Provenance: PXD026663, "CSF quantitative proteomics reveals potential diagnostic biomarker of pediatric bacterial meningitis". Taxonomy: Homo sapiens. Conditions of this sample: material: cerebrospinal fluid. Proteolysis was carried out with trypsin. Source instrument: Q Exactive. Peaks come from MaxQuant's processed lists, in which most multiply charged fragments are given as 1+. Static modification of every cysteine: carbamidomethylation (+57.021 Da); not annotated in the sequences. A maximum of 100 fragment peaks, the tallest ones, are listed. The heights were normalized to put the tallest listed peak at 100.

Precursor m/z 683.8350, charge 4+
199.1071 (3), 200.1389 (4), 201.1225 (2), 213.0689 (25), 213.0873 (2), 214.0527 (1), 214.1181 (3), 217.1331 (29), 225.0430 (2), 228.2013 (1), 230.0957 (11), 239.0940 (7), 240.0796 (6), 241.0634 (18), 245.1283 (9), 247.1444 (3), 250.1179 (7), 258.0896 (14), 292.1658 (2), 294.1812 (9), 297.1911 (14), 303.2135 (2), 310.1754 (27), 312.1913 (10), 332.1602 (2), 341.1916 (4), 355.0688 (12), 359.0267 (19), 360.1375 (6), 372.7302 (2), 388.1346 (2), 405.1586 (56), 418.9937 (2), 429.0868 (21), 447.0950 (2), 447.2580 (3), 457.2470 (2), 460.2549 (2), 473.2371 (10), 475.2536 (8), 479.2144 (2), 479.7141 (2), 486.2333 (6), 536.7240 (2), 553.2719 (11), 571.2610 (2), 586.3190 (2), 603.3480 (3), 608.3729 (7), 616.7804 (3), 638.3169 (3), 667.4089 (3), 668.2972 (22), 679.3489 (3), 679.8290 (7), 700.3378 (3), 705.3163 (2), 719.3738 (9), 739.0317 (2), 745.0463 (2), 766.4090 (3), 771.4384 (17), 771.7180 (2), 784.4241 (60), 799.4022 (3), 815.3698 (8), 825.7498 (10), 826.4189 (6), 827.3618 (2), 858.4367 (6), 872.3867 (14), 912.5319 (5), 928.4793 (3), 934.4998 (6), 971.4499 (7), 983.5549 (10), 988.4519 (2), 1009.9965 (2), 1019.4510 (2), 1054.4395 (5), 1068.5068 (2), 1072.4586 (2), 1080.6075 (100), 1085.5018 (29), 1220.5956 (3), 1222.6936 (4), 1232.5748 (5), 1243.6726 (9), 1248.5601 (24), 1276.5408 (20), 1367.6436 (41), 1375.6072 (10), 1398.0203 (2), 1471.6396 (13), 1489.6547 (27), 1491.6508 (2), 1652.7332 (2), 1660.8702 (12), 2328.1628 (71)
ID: CPFPSRPDN[Deamidated]GFVNYPAKPTLYYK, good, 90%
Modifications: deamidation on N9
Calculated mass: 2731.3105 Da
Error: +0.2 ppm
Order taken from the database: C1-P2, P4-D8, G10-F11, A16-K17, P18-T19, Y22-K23
Peak assignments:
199.11 PT internal
200.14 AK internal
213.09 PD internal
214.12 VN internal
217.13 PF-CO internal
230.10 a2
240.08 b2-H2O
245.13 PF internal
247.14 FV internal
258.09 b2
292.17 y2-H2O
294.18 PTL-H2O internal
297.19 PAK internal
310.18 y2
312.19 PTL internal
332.16 FPS internal
341.19 PSR internal
405.16 b3
460.25 YPAK internal
473.24 y3
475.25 PTLY internal
479.21 b8(2+)
479.71 b8(2+) 13C
536.72 b9(2+)
553.27 PSRPD internal
586.32 y4
608.37 PAKPTL internal
638.32 PTLYY internal
668.30 PSRPDN[Deamidated] internal
766.41 y6-H2O
784.42 y6
825.75 y21(3+)
983.55 y8
1054.44 b9-H2O
1072.46 b9
1080.61 y9
1243.67 y10
1276.54 b11
1375.61 b12
1471.64 b13-H2O
1489.65 b13
1660.87 y14
2328.16 y20